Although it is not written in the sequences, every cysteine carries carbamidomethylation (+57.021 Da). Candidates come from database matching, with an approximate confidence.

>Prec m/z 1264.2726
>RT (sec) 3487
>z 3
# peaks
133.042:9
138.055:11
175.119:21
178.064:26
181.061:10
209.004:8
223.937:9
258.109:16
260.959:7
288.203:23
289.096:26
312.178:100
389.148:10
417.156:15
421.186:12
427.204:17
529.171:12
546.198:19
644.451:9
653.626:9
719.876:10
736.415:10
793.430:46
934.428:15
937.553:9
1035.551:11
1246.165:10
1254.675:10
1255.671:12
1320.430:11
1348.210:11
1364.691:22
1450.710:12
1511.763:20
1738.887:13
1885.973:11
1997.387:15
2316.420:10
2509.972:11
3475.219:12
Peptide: CQQEMEQYWAIGSLASGINLFTNNLEGPVLDHR, probability 90%
Molecular formula: C165H252N46O53S2
Theoretical neutral mass: 3789.7879 Da
Explained intensity: 60%
Backbone bonds with an ion: 13 of 32
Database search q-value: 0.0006
Residues whose order the peaks leave open: C1-Q2, M5-W9, A10-I18, N19-L20, T22-N24, L25-E26, P28-L30
Annotation:
| m/z | ion |
|---|---|
| 133.04 | a1+ |
| 175.12 | y1+ |
| 258.11 | internal QE |
| 289.10 | b2+ |
| 312.18 | y2+ |
| 389.15 | internal QEM |
| 417.16 | b3+ |
| 421.19 | internal YWA |
| 427.20 | y3+ |
| 529.17 | b4-NH3+ |
| 546.20 | b4+ |
| 736.42 | y6+ |
| 793.43 | y7+ |
| 1035.55 | y9+ |
| 1254.68 | y24++ |
| 1364.69 | y12+ |
| 1511.76 | y13+ |
| 1738.89 | y15+ |

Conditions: The digestion used trypsin. Data acquired on Q Exactive.